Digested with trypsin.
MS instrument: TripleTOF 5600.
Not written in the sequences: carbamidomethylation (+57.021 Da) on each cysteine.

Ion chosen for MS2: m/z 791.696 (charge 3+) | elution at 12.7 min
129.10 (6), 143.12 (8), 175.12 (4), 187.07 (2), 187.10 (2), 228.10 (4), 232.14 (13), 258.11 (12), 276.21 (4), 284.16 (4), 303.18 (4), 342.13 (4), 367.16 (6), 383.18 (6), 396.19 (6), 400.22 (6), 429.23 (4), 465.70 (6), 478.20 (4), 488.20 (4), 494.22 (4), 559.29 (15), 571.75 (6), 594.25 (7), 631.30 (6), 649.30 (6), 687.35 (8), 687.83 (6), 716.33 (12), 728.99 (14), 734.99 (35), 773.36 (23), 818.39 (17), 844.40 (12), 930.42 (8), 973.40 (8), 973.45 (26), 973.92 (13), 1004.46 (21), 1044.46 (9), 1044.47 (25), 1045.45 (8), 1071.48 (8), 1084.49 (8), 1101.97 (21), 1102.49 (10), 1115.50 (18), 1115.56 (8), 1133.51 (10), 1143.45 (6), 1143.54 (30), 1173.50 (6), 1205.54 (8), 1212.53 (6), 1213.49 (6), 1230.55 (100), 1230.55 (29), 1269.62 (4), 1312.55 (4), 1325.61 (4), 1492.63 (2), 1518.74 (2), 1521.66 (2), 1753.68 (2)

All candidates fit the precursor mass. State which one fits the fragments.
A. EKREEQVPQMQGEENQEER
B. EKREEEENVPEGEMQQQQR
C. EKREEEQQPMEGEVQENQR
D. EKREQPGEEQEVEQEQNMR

It's B: EKREEEENVPEGEMQQQQR. The b and y ion matches total 1 for A, 12 for B, 2 for C and 1 for D.

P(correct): 0.99
Interpreted peaks: 175.12 (y1); 303.18 (y2); 465.70 (b7++); 494.22 (y8-NH3++); 559.29 (y4); 687.35 (y5); 818.39 (y6); 930.42 (b7); 1004.46 (y8); 1044.46 (b8); 1115.50 (y9-H2O); 1133.51 (y9); 1143.54 (b9); 1212.53 (y10-H2O); 1230.55 (y10)